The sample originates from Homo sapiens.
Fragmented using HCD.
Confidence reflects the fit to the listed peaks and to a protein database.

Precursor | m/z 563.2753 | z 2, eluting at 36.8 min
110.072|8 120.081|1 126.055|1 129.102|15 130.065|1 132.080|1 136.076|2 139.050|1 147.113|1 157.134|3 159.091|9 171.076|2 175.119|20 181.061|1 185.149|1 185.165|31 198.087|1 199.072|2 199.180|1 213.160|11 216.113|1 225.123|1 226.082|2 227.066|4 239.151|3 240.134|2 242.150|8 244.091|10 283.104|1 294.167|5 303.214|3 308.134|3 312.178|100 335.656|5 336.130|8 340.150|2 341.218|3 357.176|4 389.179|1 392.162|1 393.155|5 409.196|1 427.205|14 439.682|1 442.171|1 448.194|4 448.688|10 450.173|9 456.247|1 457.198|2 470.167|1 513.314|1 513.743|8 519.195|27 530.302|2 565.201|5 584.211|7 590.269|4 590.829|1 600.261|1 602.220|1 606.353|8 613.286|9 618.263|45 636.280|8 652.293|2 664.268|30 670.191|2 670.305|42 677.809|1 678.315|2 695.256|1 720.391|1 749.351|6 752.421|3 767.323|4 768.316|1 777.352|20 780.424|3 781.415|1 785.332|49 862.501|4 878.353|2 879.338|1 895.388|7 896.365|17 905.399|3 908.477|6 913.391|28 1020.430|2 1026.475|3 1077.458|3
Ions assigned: 312.18 (y2); 785.33 (y6); 670.31 (y5); 185.17 (a2); 913.39 (y7); 175.12 (y1); 896.37 (y7-NH3); 427.21 (y3); 213.16 (b2); 244.09 (int(QD)); 448.69 (y7-NH3^2); 159.09 (Imm-W); 613.29 (y4); 513.74 (y8^2); 242.15 (int(LQ)); 110.07 (Imm-H); 895.39 (y7-H2O); 294.17 (y2-H2O); 335.66 (y5^2); 448.19 (y7-H2O^2); 767.32 (y6-H2O); 357.18 (int(LQD)); 1026.48 (y8); 341.22 (b3); 652.29 (y5-H2O); 457.20 (y7^2); 456.25 (b4); 409.20 (y3-H2O)
Proposed peptide: VLQDGWDHR
Probability: 0.99
Mods: none
Formula: C49H72N16O15
Calculated monoisotopic mass: 1124.5363 Da
Share of listed intensity explained: 59%
Backbone bonds with an ion: 8 of 8
Protein's organism: Homo sapiens